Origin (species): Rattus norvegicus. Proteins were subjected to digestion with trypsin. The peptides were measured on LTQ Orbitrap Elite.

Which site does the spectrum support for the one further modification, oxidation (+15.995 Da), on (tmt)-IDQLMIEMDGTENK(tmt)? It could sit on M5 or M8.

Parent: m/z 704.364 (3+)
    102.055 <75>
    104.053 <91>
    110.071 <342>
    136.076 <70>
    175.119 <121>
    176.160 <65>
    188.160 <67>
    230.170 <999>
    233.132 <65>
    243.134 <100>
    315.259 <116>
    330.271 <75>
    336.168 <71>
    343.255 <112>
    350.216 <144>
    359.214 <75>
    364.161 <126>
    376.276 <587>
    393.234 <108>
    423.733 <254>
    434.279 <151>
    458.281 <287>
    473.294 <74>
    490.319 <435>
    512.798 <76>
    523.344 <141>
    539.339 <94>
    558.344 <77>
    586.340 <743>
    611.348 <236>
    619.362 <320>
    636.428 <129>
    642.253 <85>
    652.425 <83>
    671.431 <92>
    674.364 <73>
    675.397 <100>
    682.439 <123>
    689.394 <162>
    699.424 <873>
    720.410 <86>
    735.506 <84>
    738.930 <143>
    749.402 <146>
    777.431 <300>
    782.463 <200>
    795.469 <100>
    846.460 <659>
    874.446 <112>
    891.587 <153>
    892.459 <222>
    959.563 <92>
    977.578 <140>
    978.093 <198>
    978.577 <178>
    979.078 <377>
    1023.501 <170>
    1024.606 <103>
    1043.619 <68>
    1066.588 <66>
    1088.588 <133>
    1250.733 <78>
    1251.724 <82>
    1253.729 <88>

The modification is on M5: (tmt)-IDQLM(ox)IEMDGTENK(tmt). The site that agrees with b5 at 846.460, y7 at 1023.501 and b7 at 1088.588 is M5 and not M8.

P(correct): 0.99
Peak labels: 102.055 imm(E), 104.053 imm(M), 230.170 cleaved tag, 243.134 int. IE, 315.259 a1, 343.255 b1, 376.276 y1, 458.281 b2, 473.294 y2-NH3, 490.319 y2, 558.344 a3, 586.340 b3, 619.362 y3, 671.431 a4, 699.424 b4, 720.410 y4, 777.431 y5, 782.463 b5-CH4SO, 846.460 b5, 874.446 y6-H2O, 892.459 y6, 1023.501 y7, 1088.588 b7